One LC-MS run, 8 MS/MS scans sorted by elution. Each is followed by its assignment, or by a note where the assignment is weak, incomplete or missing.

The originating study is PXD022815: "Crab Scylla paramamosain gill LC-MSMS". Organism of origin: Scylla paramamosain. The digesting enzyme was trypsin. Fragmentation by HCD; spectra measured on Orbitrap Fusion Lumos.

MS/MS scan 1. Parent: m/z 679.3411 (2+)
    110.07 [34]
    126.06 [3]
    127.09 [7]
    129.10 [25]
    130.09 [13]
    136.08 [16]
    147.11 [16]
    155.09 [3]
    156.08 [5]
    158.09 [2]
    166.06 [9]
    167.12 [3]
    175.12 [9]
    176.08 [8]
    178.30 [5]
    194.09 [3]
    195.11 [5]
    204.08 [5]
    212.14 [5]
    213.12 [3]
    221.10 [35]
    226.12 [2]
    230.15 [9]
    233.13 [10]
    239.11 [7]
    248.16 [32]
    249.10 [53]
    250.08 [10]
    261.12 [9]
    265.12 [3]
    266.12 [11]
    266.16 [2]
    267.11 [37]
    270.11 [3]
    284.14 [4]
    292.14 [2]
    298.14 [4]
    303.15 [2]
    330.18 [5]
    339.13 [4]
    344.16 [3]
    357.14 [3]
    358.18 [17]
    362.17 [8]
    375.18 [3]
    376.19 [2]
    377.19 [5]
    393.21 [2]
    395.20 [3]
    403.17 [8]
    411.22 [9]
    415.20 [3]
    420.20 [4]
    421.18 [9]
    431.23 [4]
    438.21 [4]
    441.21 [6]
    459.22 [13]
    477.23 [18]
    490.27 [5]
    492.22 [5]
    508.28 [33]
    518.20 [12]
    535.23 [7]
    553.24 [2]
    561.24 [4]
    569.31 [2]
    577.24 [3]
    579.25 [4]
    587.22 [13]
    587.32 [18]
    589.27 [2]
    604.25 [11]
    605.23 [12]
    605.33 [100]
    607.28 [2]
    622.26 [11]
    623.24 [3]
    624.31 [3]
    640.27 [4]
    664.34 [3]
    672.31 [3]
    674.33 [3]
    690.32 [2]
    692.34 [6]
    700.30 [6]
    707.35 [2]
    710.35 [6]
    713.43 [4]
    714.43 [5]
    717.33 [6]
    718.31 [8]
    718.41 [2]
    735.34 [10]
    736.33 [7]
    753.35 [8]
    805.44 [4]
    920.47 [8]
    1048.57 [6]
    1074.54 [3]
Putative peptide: EHK(carb)DSLPPYTK
Estimated confidence: 90%
Identified fragments: 110.07 -> immonium H | 129.10 -> y1-18 | 130.09 -> y1-17 | 136.08 -> immonium Y | 147.11 -> y1 | 167.12 -> internal-PP-28 | 195.11 -> internal-PP | 230.15 -> y2-18 | 233.13 -> internal-PY-28 | 239.11 -> a2 | 248.16 -> y2 | 249.10 -> b2-18 | 261.12 -> internal-PY | 265.12 -> internal-YT | 267.11 -> b2 | 344.16 -> internal-PYT-18 | 358.18 -> internal-PPY | 362.17 -> internal-PYT | 393.21 -> y3-18 | 411.22 -> y3 | 420.20 -> b3-18 | 421.18 -> b3-17 | 438.21 -> b3 | 459.22 -> internal-PPYT | 490.27 -> y4-18 | 508.28 -> y4 | 535.23 -> b4-18 | 553.24 -> b4 | 587.32 -> y5-18 | 605.33 -> y5 | 622.26 -> b5-18 | 623.24 -> b5-17 | 640.27 -> b5 | 718.41 -> y6 | 735.34 -> b6-18 | 736.33 -> b6-17 | 753.35 -> b6 | 805.44 -> y7 | 920.47 -> y8 | 1074.54 -> y9-17

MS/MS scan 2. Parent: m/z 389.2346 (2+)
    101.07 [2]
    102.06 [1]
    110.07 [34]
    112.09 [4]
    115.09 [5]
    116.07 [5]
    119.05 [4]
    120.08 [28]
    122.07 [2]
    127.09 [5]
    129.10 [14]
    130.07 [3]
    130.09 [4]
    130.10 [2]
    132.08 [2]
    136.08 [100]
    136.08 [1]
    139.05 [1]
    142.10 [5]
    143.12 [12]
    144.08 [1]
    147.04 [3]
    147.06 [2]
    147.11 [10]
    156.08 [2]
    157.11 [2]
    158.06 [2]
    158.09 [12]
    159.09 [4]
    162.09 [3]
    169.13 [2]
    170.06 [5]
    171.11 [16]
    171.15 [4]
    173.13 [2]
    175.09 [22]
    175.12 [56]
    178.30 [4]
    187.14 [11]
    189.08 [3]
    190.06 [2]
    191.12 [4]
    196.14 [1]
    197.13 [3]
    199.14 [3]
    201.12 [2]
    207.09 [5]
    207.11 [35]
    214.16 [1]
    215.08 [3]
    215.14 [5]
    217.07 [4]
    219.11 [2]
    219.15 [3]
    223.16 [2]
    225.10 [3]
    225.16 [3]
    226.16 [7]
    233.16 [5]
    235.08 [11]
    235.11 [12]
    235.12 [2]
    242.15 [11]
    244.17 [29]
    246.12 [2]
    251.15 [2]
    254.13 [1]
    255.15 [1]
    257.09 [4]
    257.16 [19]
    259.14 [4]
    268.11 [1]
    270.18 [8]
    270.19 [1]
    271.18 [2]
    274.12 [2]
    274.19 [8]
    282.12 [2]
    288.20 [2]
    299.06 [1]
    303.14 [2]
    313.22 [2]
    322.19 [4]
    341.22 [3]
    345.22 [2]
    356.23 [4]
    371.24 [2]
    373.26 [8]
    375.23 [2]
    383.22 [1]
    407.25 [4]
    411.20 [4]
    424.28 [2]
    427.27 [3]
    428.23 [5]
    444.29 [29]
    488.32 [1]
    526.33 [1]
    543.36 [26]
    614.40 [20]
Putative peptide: YAVAVVR
Estimated confidence: 99%
Identified fragments: 112.09 -> immonium R-17 | 136.08 -> immonium Y | 143.12 -> internal-AV-28 | 157.11 -> y1-18 | 158.09 -> y1-17 | 171.11 -> internal-AV | 171.15 -> internal-VV-28 | 175.12 -> y1 | 199.14 -> internal-VV | 207.11 -> a2 | 235.11 -> b2 | 242.15 -> internal-AVA | 257.16 -> y2-17 | 270.18 -> internal-VAV | 274.19 -> y2 | 341.22 -> internal-AVAV | 356.23 -> y3-17 | 373.26 -> y3 | 427.27 -> y4-17 | 444.29 -> y4 | 526.33 -> y5-17 | 543.36 -> y5 | 614.40 -> y6

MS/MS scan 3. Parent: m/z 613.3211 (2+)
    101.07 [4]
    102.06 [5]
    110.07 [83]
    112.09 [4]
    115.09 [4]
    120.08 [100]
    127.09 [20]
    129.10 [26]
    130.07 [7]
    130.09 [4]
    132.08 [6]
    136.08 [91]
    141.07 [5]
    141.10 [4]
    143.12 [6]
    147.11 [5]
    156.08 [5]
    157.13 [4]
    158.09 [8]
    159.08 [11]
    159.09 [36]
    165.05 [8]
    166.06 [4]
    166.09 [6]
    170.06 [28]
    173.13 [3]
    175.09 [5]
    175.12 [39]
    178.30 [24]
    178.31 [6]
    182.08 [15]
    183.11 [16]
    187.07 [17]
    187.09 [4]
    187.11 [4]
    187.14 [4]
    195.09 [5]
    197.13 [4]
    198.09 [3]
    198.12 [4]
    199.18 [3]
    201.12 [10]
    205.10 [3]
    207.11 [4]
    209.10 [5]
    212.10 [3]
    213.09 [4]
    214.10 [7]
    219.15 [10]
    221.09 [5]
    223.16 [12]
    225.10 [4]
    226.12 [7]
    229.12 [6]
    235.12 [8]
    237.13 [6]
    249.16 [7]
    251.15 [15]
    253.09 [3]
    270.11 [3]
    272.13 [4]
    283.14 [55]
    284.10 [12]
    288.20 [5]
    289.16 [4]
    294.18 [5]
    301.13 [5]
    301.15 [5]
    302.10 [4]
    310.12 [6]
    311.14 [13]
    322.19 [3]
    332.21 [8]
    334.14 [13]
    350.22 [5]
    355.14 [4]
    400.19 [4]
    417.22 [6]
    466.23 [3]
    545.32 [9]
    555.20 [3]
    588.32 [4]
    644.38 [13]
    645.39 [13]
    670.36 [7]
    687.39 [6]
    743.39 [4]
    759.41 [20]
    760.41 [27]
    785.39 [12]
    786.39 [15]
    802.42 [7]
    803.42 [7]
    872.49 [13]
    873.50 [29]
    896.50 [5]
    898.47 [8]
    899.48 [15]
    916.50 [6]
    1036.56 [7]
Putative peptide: FYIDVK(carb)QNR
Estimated confidence: 65%
Alternative assignments: none of these - 35%
Identified fragments: 101.07 -> immonium Q | 112.09 -> immonium R-17 | 120.08 -> immonium F | 136.08 -> immonium Y | 158.09 -> y1-17 | 175.12 -> y1 | 272.13 -> y2-17 | 283.14 -> a2 | 289.16 -> y2 | 311.14 -> b2 | 400.19 -> y3-17 | 417.22 -> y3 | 588.32 -> y4 | 670.36 -> y5-17 | 687.39 -> y5 | 785.39 -> y6-17 | 802.42 -> y6 | 803.42 -> y6 M+1 | 898.47 -> y7-17

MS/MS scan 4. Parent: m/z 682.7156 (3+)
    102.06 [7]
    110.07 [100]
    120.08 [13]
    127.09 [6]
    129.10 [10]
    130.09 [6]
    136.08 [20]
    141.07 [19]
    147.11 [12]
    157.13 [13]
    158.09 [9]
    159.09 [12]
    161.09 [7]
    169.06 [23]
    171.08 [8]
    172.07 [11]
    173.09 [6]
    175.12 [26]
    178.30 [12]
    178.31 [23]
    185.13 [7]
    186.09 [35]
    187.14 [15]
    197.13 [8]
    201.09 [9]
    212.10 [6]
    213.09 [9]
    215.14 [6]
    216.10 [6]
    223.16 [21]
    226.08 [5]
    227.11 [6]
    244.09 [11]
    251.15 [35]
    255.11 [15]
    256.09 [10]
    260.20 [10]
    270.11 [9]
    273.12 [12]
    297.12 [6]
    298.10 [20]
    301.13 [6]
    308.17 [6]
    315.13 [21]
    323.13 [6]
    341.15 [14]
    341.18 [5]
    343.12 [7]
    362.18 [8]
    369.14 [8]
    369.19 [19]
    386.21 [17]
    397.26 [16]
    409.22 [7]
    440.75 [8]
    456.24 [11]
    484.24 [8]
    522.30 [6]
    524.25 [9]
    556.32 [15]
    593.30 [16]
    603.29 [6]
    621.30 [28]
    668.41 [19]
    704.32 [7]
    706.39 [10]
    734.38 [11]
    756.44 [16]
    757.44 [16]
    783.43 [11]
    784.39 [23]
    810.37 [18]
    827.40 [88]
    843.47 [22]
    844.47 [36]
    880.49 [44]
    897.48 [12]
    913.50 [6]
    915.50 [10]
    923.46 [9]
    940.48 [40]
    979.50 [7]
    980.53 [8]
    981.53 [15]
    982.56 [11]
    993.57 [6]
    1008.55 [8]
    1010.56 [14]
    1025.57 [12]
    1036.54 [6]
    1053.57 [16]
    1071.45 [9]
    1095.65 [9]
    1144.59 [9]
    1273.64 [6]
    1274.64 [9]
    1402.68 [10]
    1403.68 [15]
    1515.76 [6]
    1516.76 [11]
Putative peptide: RPK(carb)EGTDLLLPDTGLHLK
Estimated confidence: 90%
Identified fragments: 102.06 -> immonium E | 110.07 -> immonium H | 129.10 -> y1-18 | 130.09 -> y1-17 | 147.11 -> y1 | 260.20 -> y2 | 308.17 -> internal-GLH | 397.26 -> y3 | 409.22 -> internal-TGLH | 440.75 -> y8^2 | 484.24 -> internal-PDTGL | 621.30 -> internal-PDTGLH | 668.41 -> y6 | 783.43 -> y7 | 810.37 -> b7-17 | 827.40 -> b7 | 880.49 -> y8 | 923.46 -> b8-17 | 940.48 -> b8 | 993.57 -> y9 | 1025.57 -> a9 | 1036.54 -> b9-17 | 1053.57 -> b9

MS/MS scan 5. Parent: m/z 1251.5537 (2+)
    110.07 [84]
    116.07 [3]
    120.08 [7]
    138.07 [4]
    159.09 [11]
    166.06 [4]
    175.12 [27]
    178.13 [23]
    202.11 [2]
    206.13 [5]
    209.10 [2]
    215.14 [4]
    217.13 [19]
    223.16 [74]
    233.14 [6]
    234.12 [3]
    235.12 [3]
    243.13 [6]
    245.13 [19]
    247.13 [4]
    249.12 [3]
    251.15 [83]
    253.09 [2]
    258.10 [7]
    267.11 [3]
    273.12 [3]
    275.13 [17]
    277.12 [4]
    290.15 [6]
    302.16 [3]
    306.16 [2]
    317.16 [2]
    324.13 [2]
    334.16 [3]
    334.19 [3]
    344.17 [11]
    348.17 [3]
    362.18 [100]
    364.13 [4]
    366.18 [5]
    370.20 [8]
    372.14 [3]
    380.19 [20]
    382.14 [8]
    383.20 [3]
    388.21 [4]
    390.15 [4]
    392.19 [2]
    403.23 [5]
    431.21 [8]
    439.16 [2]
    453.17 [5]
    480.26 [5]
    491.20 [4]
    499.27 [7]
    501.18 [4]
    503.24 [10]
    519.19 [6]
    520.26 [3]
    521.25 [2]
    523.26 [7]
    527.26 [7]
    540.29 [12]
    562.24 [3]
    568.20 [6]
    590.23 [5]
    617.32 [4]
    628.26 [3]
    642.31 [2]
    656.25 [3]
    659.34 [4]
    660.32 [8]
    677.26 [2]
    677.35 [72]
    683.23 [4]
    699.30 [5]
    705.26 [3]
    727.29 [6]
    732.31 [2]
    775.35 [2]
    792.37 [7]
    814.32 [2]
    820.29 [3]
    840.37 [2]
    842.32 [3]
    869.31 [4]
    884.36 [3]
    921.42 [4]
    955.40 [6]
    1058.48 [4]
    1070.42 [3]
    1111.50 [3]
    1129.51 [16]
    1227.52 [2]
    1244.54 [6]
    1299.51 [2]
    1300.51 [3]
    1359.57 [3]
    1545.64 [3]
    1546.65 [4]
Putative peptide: HLEFPFWWDDAHEDHHIDR
Estimated confidence: 99%
Identified fragments: 110.07 -> immonium H | 120.08 -> immonium F | 159.09 -> immonium W | 175.12 -> y1 | 209.10 -> internal-AH | 215.14 -> internal-LE-28 | 217.13 -> internal-FP-28 | 223.16 -> a2 | 233.14 -> b2-18 | 243.13 -> internal-LE | 245.13 -> internal-FP | 247.13 -> internal-HH-28 | 249.12 -> internal-EF-28 | 251.15 -> b2 | 253.09 -> internal-DH | 267.11 -> internal-HE | 273.12 -> y2-17 | 275.13 -> internal-HH | 277.12 -> internal-EF | 290.15 -> y2 | 306.16 -> internal-FW-28 | 324.13 -> internal-DAH | 334.16 -> internal-FW | 362.18 -> b3-18 | 364.13 -> internal-HED-18 | 366.18 -> internal-HID | 380.19 -> b3 | 382.14 -> internal-HED | 388.21 -> internal-HHI | 390.15 -> internal-DHH | 392.19 -> internal-FPF | 403.23 -> y3 | 431.21 -> internal-PFW | 439.16 -> internal-DDAH | 453.17 -> internal-DAHE | 499.27 -> a4 | 503.24 -> internal-DHHI | 519.19 -> internal-HEDH | 523.26 -> y4-17 | 527.26 -> b4 | 540.29 -> y4 | 659.34 -> y5-18 | 660.32 -> y5-17 | 677.35 -> y5 | 732.31 -> internal-PFWWD | 775.35 -> y6-17 | 792.37 -> y6 | 921.42 -> y7 | 1058.48 -> y8 | 1111.50 -> y9-18 | 1129.51 -> y9 | 1227.52 -> y10-17 | 1244.54 -> y10 | 1359.57 -> y11 | 1545.64 -> y12 | 1546.65 -> y12 M+1

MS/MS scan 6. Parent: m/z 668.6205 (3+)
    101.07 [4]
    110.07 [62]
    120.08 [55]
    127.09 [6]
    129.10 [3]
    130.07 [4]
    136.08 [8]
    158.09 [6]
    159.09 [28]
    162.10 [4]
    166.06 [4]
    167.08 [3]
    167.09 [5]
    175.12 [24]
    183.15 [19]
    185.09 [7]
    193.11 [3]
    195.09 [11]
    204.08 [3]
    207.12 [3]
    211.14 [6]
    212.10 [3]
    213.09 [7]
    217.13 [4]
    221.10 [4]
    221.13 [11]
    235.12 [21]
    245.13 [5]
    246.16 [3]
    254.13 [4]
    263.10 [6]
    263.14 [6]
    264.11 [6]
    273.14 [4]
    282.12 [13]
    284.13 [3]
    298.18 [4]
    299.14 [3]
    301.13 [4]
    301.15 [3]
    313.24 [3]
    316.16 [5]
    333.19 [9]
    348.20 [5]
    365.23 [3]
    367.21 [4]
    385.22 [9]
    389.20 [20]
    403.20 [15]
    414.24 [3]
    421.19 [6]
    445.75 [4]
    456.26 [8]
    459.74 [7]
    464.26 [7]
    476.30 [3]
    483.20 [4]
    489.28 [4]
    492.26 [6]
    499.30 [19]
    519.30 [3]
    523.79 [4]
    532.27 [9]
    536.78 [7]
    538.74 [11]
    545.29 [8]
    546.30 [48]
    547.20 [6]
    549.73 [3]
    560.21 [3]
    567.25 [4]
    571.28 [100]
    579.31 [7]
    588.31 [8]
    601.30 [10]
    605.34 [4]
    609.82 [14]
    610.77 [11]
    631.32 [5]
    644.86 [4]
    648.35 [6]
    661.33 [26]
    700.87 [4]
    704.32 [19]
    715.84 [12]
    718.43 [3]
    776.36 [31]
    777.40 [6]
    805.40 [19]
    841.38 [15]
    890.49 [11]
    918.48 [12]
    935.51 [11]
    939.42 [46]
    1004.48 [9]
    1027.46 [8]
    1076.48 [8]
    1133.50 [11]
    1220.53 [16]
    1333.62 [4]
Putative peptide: HM(ox)DFPFWWHGDEIDR
Estimated confidence: 65%
Alternative assignments: none of these - 35%
Identified fragments: 110.07 -> immonium H | 120.08 -> immonium F | 158.09 -> y1-17 | 159.09 -> immonium W | 175.12 -> y1 | 221.10 -> b2-64 | 385.22 -> y3-18 | 421.19 -> y7^2 | 483.20 -> b4-64 | 532.27 -> y4 | 547.20 -> b4 | 704.32 -> y6 | 841.38 -> y7 | 1027.46 -> y8

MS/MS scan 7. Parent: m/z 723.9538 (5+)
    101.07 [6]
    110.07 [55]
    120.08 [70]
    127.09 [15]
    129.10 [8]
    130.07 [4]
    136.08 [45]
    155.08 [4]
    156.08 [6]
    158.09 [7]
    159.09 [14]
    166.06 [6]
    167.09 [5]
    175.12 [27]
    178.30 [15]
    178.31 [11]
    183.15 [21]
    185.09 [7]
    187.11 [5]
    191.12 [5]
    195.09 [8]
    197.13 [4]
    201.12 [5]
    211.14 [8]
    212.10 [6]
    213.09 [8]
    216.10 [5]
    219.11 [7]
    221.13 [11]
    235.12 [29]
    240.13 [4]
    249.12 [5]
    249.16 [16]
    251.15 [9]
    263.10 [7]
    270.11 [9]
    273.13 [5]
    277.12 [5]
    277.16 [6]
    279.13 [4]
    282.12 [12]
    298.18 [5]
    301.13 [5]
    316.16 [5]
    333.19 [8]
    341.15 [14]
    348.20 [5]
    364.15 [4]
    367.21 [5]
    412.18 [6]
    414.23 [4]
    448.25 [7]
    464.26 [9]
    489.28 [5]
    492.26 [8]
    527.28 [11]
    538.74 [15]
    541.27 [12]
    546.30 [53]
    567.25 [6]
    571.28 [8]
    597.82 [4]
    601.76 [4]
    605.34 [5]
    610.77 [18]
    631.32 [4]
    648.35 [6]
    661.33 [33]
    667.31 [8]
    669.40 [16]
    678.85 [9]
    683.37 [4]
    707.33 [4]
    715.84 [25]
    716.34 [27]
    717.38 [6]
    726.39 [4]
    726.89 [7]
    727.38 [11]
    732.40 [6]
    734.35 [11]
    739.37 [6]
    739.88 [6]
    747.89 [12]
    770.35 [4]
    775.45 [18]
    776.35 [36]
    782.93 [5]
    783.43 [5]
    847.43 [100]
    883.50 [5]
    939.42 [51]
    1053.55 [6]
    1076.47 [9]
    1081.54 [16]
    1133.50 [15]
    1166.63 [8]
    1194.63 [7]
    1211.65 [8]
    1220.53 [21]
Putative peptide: unidentified

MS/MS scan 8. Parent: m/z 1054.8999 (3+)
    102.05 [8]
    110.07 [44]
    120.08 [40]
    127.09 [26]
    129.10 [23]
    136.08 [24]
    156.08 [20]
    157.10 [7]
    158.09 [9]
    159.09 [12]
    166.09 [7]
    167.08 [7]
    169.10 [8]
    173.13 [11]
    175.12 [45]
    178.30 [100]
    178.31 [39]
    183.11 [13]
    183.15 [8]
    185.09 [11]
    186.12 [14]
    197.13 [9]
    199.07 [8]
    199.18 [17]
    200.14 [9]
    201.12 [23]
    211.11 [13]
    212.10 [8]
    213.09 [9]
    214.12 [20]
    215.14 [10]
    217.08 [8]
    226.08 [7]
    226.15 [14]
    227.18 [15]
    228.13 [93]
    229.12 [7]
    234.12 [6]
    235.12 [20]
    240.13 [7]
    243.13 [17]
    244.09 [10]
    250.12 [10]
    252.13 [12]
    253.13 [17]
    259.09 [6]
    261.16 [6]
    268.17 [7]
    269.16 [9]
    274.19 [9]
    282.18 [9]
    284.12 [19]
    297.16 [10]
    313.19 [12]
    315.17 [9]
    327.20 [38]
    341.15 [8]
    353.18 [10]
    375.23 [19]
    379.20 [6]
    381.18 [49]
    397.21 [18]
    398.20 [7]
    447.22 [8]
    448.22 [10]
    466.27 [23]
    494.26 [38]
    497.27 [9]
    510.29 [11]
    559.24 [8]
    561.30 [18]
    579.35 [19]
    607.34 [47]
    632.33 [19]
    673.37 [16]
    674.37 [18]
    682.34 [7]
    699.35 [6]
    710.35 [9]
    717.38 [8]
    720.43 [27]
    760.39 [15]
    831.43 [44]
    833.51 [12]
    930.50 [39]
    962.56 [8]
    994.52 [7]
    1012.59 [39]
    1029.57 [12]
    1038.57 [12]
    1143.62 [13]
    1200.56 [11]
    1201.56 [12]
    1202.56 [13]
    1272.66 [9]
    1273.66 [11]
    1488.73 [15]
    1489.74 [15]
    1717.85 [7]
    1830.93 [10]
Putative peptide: INVVTSPPGEIIIIEVSEENVVAQAGETVR
Estimated confidence: 99%
Identified fragments: 102.05 -> immonium E | 158.09 -> y1-17 | 175.12 -> y1 | 200.14 -> a2 | 211.11 -> b2-17 | 228.13 -> b2 | 252.13 -> internal-PPG | 274.19 -> y2 | 284.12 -> internal-PGE | 313.19 -> internal-NVV | 327.20 -> b3 | 375.23 -> y3 | 381.18 -> internal-PPGE | 397.21 -> internal-PGEI | 494.26 -> internal-PPGEI | 510.29 -> b5-17 | 561.30 -> y5 | 607.34 -> internal-PPGEII | 632.33 -> y6 | 760.39 -> y7 | 831.43 -> y8 | 930.50 -> y9 | 994.52 -> b10 | 1029.57 -> y10 | 1143.62 -> y11 | 1272.66 -> y12 | 1273.66 -> y12 M+1 | 1488.73 -> y14 | 1489.74 -> y14 M+1